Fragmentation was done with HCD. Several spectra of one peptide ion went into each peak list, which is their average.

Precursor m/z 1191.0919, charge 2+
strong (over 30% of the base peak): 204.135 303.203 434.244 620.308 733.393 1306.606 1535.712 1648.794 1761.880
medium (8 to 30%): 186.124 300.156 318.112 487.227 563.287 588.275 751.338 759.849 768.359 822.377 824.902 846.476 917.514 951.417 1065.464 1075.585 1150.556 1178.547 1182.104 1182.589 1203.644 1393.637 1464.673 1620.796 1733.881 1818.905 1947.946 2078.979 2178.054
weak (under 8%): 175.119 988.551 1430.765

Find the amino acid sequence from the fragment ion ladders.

In neutral form, the 2+ precursor at m/z 1191.0919 has a mass of 2380.169 Da.

y ladder (C-terminus first), start = water + proton (19.018):
y2 204.135: +185.117 = a gap that could be G + K
y3 303.203: +99.068 = V
y4 434.244: +131.041 = M
y5 563.287: +129.043 = E
y6 620.308: +57.021 = G
y7 733.393: +113.085 = L/I
y8 846.476: +113.083 = L/I
y9 917.514: +71.038 = A
y10 988.551: +71.037 = A
y11 1075.585: +87.034 = S
y12 1203.644: +128.059 = Q
y14 1430.765: +227.121 = a gap that could be A + R, or L/I + N, or Q + V
The whole peptide (MH+) lies 950.41 above the last y ion, matching an unassigned stretch

The b ladder begins at 1.007 (a proton) and is read from the N-terminus:
b ion 487.227: +486.220 = an unassigned stretch
b ion 588.275: +101.048 = T
b ion 751.338: +163.063 = Y
b ion 822.377: +71.039 = A
b ion 951.417: +129.040 = E
b ion 1065.464: +114.047 = N
b ion 1178.547: +113.083 = L/I
b ion 1306.606: +128.059 = Q
b ion 1393.637: +87.031 = S
b ion 1464.673: +71.036 = A
b ion 1535.712: +71.039 = A
b ion 1648.794: +113.082 = L/I
b ion 1761.880: +113.086 = L/I
b ion 1818.905: +57.025 = G
b ion 1947.946: +129.041 = E
b ion 2078.979: +131.033 = M
b ion 2178.054: +99.075 = V
Last b -> MH+ - H2O (whole peptide): 185.11 = a gap that could be G + K

That gives [486.220]TYAENLQSAALLGEMV[185.117]; these steps do not settle the rest. L stands for leucine or isoleucine, which have the same mass.

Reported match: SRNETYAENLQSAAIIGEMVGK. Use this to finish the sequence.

486.220: SRNE, 486.219 by calculation
185.117: GK, 185.116 by calculation
Calculated mass 2380.169 Da; observed 2380.169 Da.

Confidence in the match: 0.99
Annotated peaks:
| m/z | ion |
|---|---|
| 186.124 | y(2)-18 |
| 204.135 | y(2) |
| 300.156 | internal IGE |
| 303.203 | y(3) |
| 318.112 | internal GEM |
| 434.244 | y(4) |
| 487.227 | b(4) |
| 563.287 | y(5) |
| 588.275 | b(5) |
| 620.308 | y(6) |
| 733.393 | y(7) |
| 751.338 | b(6) |
| 759.849 | b(14)-17^2 |
| 768.359 | b(14)^2 |
| 822.377 | b(7) |
| 824.902 | b(15)^2 |
| 846.476 | y(8) |
| 917.514 | y(9) |
| 951.417 | b(8) |
| 988.551 | y(10) |
| 1065.464 | b(9) |
| 1075.585 | y(11) |
| 1150.556 | a(10) |
| 1178.547 | b(10) |
| 1182.589 | prec-17^2 |
| 1203.644 | y(12) |
| 1306.606 | b(11) |
| 1393.637 | b(12) |
| 1430.765 | y(14) |
| 1464.673 | b(13) |
| 1535.712 | b(14) |
| 1620.796 | a(15) |
| 1648.794 | b(15) |
| 1733.881 | a(16) |
| 1761.880 | b(16) |
| 1818.905 | b(17) |
| 1947.946 | b(18) |
| 2078.979 | b(19) |
| 2178.054 | b(20) |